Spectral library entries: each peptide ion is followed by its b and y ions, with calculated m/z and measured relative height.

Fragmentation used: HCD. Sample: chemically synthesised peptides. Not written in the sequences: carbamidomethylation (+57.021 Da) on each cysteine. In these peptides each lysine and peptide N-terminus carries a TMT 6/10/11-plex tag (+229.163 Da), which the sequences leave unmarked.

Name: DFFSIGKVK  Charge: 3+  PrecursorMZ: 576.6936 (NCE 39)
345.197 ... 100 "b1"
376.276 ... 17 "y1"
416.805 ... 3 "y3^2"
445.315 ... 9 "y4^2"
475.344 ... 8 "y2"
492.266 ... 5 "b2"
501.857 ... 4 "y5^2"
545.373 ... 10 "y6^2"
618.908 ... 11 "y7^2"
627.368 ... 6 "b7^2"
639.334 ... 3 "b3"
676.903 ... 3 "b8^2"
692.442 ... 76 "y8^2"
726.366 ... 4 "b4"
839.450 ... 2 "b5"
889.624 ... 5 "y4"
1002.708 ... 1 "y5"
1089.740 ... 2 "y6"

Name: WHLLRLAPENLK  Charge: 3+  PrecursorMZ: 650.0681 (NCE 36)
277.158 ... 6 "b2^2"
333.700 ... 14 "b3^2"
376.276 ... 68 "y1"
390.242 ... 6 "b4^2"
415.253 ... 24 "y5^2"
416.250 ... 35 "b1"
450.771 ... 5 "y6^2"
468.292 ... 39 "b5^2"
489.360 ... 23 "y2"
524.835 ... 12 "b6^2"
553.308 ... 35 "b2"
560.353 ... 26 "b7^2"
585.364 ... 11 "y8^2"
603.403 ... 48 "y3"
608.879 ... 3 "b8^2"
641.906 ... 17 "y9^2"
666.393 ... 21 "b3"
673.401 ... 24 "b9^2"
698.448 ... 30 "y10^2"
730.422 ... 20 "b10^2"
732.445 ... 17 "y4"
766.977 ... 89 "y11^2"
779.477 ... 12 "b4"
786.964 ... 9 "b11^2"
829.498 ... 100 "y5"
900.535 ... 26 "y6"
935.578 ... 5 "b5"
1013.619 ... 18 "y7"
1119.699 ... 14 "b7"
1459.837 ... 3 "b10"
1572.921 ... 3 "b11"

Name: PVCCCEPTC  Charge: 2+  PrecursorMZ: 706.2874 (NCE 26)
179.048 ... 37 "y1"
280.096 ... 11 "y2"
377.149 ... 90 "y3"
426.291 ... 9 "b2"
506.192 ... 2 "y4"
586.322 ... 7 "b3"
746.353 ... 9 "b4"
906.383 ... 9 "b5"
986.283 ... 2 "y7"
1035.426 ... 100 "b6"
1233.526 ... 14 "b8"

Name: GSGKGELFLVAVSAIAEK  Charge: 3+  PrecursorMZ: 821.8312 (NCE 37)
287.192 ... 2 "b1"
374.224 ... 1 "b2"
376.276 ... 24 "y1"
394.755 ... 2 "b4^2"
423.266 ... 1 "b5^2"
473.792 ... 3 "y7^2"
487.787 ... 22 "b6^2"
505.318 ... 20 "y2"
544.329 ... 25 "b7^2"
576.355 ... 42 "y3"
617.863 ... 73 "b8^2"
674.405 ... 100 "b9^2"
689.440 ... 26 "y4"
723.940 ... 78 "b10^2"
745.463 ... 3 "y12^2"
759.458 ... 88 "b11^2"
760.477 ... 29 "y5"
788.503 ... 2 "b4"
808.992 ... 24 "b12^2"
809.984 ... 3 "y13^2"
847.509 ... 49 "y6"
852.508 ... 16 "b13^2"
888.027 ... 4 "b14^2"
944.569 ... 2 "b15^2"
946.577 ... 22 "y7"
974.567 ... 6 "b6"
980.088 ... 2 "b16^2"
1017.614 ... 27 "y8"
1045.635 ... 1 "y16^2"
1087.651 ... 4 "b7"
1116.683 ... 12 "y9"
1229.767 ... 5 "y10"
1234.720 ... 5 "b8"
1347.804 ... 5 "b9"
1376.835 ... 2 "y11"
1446.872 ... 3 "b10"
1489.919 ... 2 "y12"
1517.909 ... 3 "b11"
1616.978 ... 1 "b12"

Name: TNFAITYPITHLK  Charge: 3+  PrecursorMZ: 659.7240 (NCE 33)
313.713 ... 54 "y3^2"
331.218 ... 3 "b1"
364.237 ... 59 "y4^2"
376.276 ... 77 "y1"
420.779 ... 4 "y5^2"
445.261 ... 8 "b2"
469.305 ... 100 "y6^2"
489.360 ... 85 "y2"
550.837 ... 17 "y7^2"
592.329 ... 19 "b3"
601.361 ... 5 "y8^2"
626.419 ... 58 "y3"
657.903 ... 1 "y9^2"
663.366 ... 51 "b4"
727.466 ... 53 "y4"
744.906 ... 6 "b11^2"
776.450 ... 37 "b5"
801.448 ... 4 "b12^2"
840.550 ... 13 "y5"
877.498 ... 45 "b6"
937.603 ... 44 "y6"
1040.561 ... 31 "b7"
1100.667 ... 4 "y7"
1137.614 ... 2 "b8"
1201.714 ... 3 "y8"
1250.698 ... 5 "b9"
1351.746 ... 4 "b10"

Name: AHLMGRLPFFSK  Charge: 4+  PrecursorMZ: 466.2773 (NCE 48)
219.637 ... 18 "b2^2"
276.179 ... 9 "b3^2"
299.176 ... 22 "b6^3"
301.207 ... 100 "b1"
336.871 ... 1 "b7^3"
341.699 ... 2 "b4^2"
370.210 ... 3 "b5^2"
376.276 ... 35 "y1"
427.752 ... 3 "y5^2"
438.266 ... 93 "b2"
448.260 ... 46 "b6^2"
463.308 ... 57 "y2"
504.802 ... 3 "b7^2"
551.350 ... 17 "b3"
553.329 ... 2 "b8^2"
590.856 ... 2 "y8^2"
610.376 ... 16 "y3"
656.376 ... 3 "y9^2"
682.391 ... 4 "b4"
739.412 ... 3 "b5"
757.445 ... 7 "y4"
854.497 ... 6 "y5"
967.581 ... 1 "y6"

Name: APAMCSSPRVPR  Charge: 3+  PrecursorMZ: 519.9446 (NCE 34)
175.119 ... 40 "y1"
301.207 ... 40 "b1"
469.297 ... 60 "b3"
600.338 ... 40 "b4"
629.313 ... 100 "y11^2"

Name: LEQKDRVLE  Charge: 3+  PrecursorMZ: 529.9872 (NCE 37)
148.060 ... 15 "y1"
261.145 ... 15 "y2"
343.254 ... 16 "b1"
472.297 ... 28 "b2"
479.310 ... 32 "b4^2"
494.803 ... 3 "y6^2"
516.314 ... 64 "y4"
536.824 ... 100 "b5^2"
558.832 ... 23 "y7^2"
600.355 ... 7 "b3"
614.874 ... 5 "b6^2"
623.354 ... 26 "y8^2"
631.341 ... 6 "y5"
664.409 ... 3 "b7^2"
1245.700 ... 2 "y8"

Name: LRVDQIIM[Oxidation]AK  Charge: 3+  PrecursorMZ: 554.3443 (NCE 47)
250.181 ... 11 "b2^2"
299.716 ... 1 "b3^2"
343.254 ... 4 "b1"
357.229 ... 100 "b4^2"
376.276 ... 15 "y1"
421.258 ... 27 "b5^2"
447.313 ... 17 "y2"
477.800 ... 8 "b6^2"
499.355 ... 2 "b2"
534.342 ... 3 "b7^2"
594.348 ... 2 "y3"
713.451 ... 16 "b4"
841.509 ... 9 "b5"
954.593 ... 3 "b6"
1067.677 ... 1 "b7"

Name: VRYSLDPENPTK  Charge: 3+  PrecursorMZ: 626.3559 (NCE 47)
243.174 ... 14 "b2^2"
287.692 ... 6 "y3^2"
324.705 ... 3 "b3^2"
329.239 ... 10 "b1"
368.221 ... 14 "b4^2"
376.276 ... 50 "y1"
424.763 ... 8 "b5^2"
477.323 ... 45 "y2"
482.277 ... 100 "b6^2"
485.340 ... 6 "b2"
530.803 ... 7 "b7^2"
574.376 ... 61 "y3"
595.324 ... 4 "b8^2"
648.403 ... 2 "b3"
652.346 ... 2 "b9^2"
688.419 ... 14 "y4"
735.435 ... 9 "b4"
817.462 ... 3 "y5"
848.519 ... 5 "b5"
914.514 ... 7 "y6"
963.546 ... 35 "b6"
1189.641 ... 1 "b8"

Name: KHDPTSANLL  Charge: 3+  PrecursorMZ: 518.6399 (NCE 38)
132.102 ... 12 "y1"
245.186 ... 6 "y2"
294.218 ... 2 "b1^2"
362.747 ... 6 "b2^2"
420.261 ... 100 "b3^2"
468.787 ... 5 "b4^2"
519.311 ... 37 "b5^2"
562.827 ... 21 "b6^2"
587.428 ... 3 "b1"
598.345 ... 32 "b7^2"
655.367 ... 93 "b8^2"
711.909 ... 4 "b9^2"
839.514 ... 8 "b3"